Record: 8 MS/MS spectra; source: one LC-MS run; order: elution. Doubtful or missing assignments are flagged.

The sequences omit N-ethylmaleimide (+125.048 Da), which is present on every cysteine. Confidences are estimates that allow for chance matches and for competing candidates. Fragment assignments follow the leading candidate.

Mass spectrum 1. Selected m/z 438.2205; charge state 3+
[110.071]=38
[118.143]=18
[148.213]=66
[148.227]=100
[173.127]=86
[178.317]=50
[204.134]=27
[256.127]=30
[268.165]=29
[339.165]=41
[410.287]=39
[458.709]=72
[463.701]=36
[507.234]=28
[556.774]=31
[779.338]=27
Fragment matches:
204.134 y_2
458.709 y_10²⁺
507.234 y_11²⁺
556.774 y_12²⁺
173.127 a_2
110.071 immonium H
Peptide: SLVPHGSSGATDGK, probability 0.90
Monoisotopic mass: 1311.6419 Da

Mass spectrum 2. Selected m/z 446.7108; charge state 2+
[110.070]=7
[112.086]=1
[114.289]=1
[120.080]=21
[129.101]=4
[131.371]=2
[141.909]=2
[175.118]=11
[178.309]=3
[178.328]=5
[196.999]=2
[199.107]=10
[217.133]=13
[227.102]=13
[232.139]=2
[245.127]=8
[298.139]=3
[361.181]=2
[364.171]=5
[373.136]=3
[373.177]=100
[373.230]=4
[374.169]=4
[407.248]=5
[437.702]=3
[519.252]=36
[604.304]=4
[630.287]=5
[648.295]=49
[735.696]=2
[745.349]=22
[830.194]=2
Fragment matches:
175.118 y_1
361.181 y_3
519.252 y_5
648.295 y_6
745.349 y_7
373.177 y_7²⁺
245.127 b_2
374.169 b_3
630.287 y_6-H2O
364.171 y_7-H2O²⁺
217.133 a_2
437.702 precursor-H2O²⁺
199.107 internal PE-CO
227.102 internal PE
298.139 internal PEA
112.086 immonium R-NH3
120.080 immonium F
Peptide: FPEASADR, probability 0.80

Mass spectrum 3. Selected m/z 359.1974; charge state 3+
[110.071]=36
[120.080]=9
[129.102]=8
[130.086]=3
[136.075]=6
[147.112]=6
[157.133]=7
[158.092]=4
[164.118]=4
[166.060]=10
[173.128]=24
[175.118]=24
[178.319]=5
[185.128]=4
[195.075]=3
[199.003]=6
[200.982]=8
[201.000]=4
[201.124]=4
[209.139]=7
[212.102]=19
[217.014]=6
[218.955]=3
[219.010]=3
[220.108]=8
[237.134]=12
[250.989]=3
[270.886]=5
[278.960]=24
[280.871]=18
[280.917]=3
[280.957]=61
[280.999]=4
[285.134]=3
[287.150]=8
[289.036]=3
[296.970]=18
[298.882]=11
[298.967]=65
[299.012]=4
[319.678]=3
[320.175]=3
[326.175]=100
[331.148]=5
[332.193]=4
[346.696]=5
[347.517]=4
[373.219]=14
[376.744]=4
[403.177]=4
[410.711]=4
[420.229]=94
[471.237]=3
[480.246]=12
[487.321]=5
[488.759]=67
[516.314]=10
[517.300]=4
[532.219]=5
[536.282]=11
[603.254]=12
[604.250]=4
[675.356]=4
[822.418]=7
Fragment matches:
175.118 y_1
373.219 y_3
536.282 y_4
346.696 y_5²⁺
420.229 y_6²⁺
488.759 y_7²⁺
326.175 y_7³⁺
237.134 b_2
158.092 y_1-NH3
675.356 y_5-NH3
822.418 y_6-NH3
480.246 y_7-NH3²⁺
209.139 a_2
110.071 immonium H
120.080 immonium F
136.075 immonium Y
Peptide: VHFRYPTR, probability 0.98
Monoisotopic mass: 1074.5723 Da

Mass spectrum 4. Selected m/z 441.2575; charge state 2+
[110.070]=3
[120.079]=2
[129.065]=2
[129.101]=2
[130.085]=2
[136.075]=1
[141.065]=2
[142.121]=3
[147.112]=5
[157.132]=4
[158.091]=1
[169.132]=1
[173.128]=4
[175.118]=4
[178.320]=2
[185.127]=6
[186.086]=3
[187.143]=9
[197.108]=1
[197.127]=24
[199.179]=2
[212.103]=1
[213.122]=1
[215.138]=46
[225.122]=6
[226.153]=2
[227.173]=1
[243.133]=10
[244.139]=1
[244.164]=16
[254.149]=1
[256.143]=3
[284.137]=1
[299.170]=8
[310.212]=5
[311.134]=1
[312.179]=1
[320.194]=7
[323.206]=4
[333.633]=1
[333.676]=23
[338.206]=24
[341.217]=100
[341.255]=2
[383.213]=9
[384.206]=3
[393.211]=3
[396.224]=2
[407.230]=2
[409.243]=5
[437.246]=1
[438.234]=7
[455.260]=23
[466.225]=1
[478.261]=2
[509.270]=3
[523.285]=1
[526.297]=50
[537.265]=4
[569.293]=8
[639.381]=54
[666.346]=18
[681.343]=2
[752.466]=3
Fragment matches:
147.112 y_1
244.164 y_2
341.217 y_3
455.260 y_4
526.297 y_5
639.381 y_6
320.194 y_6²⁺
752.466 y_7
243.133 b_2
129.101 y_1-H2O
130.085 y_1-NH3
226.153 y_2-H2O
323.206 y_3-H2O
437.246 y_4-H2O
438.234 y_4-NH3
509.270 y_5-NH3
225.122 b_2-H2O
338.206 b_3-H2O
409.243 b_4-H2O
523.285 b_5-H2O
215.138 a_2
157.132 internal LA-CO
158.091 internal AN-CO
185.127 internal LA
186.086 internal AN
199.179 internal LL-CO
212.103 internal NP
227.173 internal LL
299.170 internal LAN
396.224 internal LANP
Peptide: ELLANPPK, probability 0.99
Monoisotopic mass: 880.5018 Da

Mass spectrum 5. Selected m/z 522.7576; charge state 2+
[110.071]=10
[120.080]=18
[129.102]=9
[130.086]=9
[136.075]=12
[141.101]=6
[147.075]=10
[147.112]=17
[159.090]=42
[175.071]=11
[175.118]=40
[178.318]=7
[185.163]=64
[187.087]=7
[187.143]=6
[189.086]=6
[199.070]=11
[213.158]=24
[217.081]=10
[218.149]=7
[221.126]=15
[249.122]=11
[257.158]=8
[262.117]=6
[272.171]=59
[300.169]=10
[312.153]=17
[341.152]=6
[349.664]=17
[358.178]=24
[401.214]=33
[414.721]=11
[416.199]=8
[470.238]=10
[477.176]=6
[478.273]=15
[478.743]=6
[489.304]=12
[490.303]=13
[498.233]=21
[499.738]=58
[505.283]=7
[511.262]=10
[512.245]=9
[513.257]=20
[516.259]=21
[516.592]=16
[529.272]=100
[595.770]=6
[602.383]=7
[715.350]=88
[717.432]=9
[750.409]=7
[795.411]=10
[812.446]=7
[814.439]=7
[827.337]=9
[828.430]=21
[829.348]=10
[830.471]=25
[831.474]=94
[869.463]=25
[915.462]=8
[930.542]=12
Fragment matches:
175.118 y_1
272.171 y_2
401.214 y_3
529.272 y_4
715.350 y_5
358.178 y_5²⁺
828.430 y_6
414.721 y_6²⁺
915.462 y_7
217.081 b_2
511.262 y_4-H2O
512.245 y_4-NH3
349.664 y_5-NH3²⁺
199.070 b_2-H2O
312.153 b_3-H2O
498.233 b_4-H2O
189.086 a_2
300.169 internal LW
159.090 immonium W
Peptide: ESLWQEPR, probability 0.98
Monoisotopic mass: 1043.5036 Da

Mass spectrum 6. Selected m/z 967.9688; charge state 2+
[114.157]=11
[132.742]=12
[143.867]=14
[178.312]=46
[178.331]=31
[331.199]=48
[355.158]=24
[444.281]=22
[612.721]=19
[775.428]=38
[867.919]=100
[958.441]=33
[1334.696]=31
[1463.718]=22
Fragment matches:
331.199 y_3
444.281 y_4
775.428 y_7
1463.718 y_14
355.158 b_4-H2O
Peptide: EGSVVESEGTGQPAYLPSK, probability 0.60

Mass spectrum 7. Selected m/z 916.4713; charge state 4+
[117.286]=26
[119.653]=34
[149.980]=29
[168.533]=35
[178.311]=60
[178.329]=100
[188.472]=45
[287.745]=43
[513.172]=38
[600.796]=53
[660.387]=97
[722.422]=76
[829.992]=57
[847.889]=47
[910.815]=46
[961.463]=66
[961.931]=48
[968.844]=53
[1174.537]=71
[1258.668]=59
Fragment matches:
660.387 y_6
722.422 y_14²⁺
829.992 y_16²⁺
1258.668 y_25²⁺
910.815 y_27³⁺
968.844 y_29³⁺
Peptide: APTNLFDSSVDPLADTDSSASKPPPAPPVKPPPPPR, probability 0.60

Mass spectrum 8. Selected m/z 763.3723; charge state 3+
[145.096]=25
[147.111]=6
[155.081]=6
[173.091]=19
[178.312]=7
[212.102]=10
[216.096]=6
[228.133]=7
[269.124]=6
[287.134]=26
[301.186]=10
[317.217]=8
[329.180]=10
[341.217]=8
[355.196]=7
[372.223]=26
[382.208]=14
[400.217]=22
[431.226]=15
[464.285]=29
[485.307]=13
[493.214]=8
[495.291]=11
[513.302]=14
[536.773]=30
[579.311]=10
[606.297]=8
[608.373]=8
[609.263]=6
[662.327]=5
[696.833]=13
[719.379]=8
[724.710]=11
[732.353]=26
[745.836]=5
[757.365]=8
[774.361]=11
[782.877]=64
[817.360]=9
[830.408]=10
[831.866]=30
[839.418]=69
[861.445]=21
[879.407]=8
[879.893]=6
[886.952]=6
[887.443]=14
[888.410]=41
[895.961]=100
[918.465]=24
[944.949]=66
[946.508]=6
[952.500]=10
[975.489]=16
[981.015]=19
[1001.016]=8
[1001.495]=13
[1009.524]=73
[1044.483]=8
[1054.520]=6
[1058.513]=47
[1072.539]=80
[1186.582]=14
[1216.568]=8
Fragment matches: none
Peptide: unknown

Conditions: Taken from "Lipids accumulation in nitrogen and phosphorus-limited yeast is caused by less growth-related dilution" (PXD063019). The study's record names Yarrowia lipolytica and Rhodotorula toruloides. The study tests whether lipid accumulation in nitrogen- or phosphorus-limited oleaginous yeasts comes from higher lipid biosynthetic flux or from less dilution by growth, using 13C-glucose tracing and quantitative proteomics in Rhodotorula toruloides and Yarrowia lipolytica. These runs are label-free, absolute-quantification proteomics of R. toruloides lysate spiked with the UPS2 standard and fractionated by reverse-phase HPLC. Sample details: strain: IFO0880; material: cells; method: label-free data-dependent acquisition, Orbitrap Fusion Lumos. Digestion: trypsin. MS/MS fragmentation: HCD.